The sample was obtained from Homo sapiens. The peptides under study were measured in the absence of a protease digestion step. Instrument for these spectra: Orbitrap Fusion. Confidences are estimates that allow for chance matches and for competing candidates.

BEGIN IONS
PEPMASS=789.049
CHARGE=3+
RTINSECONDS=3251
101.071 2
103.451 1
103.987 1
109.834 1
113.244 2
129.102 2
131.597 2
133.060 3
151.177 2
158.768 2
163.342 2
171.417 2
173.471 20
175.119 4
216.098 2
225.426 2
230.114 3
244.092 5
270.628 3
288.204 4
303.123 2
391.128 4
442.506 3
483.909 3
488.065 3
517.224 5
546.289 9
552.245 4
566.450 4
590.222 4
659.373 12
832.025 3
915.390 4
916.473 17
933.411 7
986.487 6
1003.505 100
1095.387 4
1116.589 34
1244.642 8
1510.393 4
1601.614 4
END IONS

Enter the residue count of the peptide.
Its length is 20 residues.

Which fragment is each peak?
[(175.119, "y1"), (288.204, "y2"), (546.289, "y4"), (659.373, "y5"), (916.473, "y7"), (1003.505, "y8"), (1116.589, "y9"), (1244.642, "y10"), (244.092, "b2"), (391.128, "b3"), (590.222, "b5"), (933.411, "b8"), (986.487, "y8-NH3"), (915.390, "b8-H2O"), (552.245, "b10-H2O++"), (216.098, "a2"), (230.114, "internal-TQ"), (101.071, "immonium Q")]

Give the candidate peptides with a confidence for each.
DQM[Oxidation]AQKSQSTQISQELEELR (high, 99%)

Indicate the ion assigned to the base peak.
Identity of m/z 1003.505: y8 - the last 8 residues (SQELEELR), charge 1+.

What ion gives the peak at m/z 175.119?
Peak m/z 175.119 -> y1: the last residue (R), charge 1+.